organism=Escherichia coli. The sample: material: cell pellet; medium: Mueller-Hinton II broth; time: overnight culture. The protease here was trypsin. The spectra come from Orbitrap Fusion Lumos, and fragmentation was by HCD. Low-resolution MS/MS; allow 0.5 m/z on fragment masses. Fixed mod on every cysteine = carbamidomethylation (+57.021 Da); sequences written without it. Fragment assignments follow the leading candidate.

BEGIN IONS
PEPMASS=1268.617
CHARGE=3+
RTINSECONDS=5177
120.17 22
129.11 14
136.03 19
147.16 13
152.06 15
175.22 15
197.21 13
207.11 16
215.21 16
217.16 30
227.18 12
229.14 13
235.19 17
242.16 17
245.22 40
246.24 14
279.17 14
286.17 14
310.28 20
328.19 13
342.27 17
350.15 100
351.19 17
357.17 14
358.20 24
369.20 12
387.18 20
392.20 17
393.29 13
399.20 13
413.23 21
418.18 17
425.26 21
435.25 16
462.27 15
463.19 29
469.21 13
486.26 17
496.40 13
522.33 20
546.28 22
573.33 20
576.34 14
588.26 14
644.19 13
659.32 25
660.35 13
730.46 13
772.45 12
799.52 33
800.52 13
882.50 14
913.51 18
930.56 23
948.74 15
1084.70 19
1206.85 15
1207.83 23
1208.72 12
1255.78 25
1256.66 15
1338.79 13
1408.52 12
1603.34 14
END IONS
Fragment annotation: F immonium = 120.17 | y1-H2O+ = 129.11 | Y immonium = 136.03 | y1+ = 147.16 | y3++ = 197.21 | a2+ = 207.11 | b2-H2O+ = 217.16 | y2-NH3+ = 229.14 | b2+ = 235.19 | b3+ = 350.15 | b3+ 13C = 351.19 | a4+ = 435.25 | b4+ = 463.19 | y4+ = 522.33 | b5+ = 576.34 | b6-H2O+ = 659.32 | b6-H2O+ 13C = 660.35 | b7-H2O+ = 772.45 | y16++ = 913.51 | y20++ = 1084.70 | y26++ = 1408.52
Top hit: AYDLLTLAQGEFQADTAVAGLQAAYARDENDEFVK - probable
Modifications: none
Theoretical neutral mass: 3802.8326 Da
Matched intensity: 38%
Cleavages seen: 10 of 34
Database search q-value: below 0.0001
Organism: Escherichia coli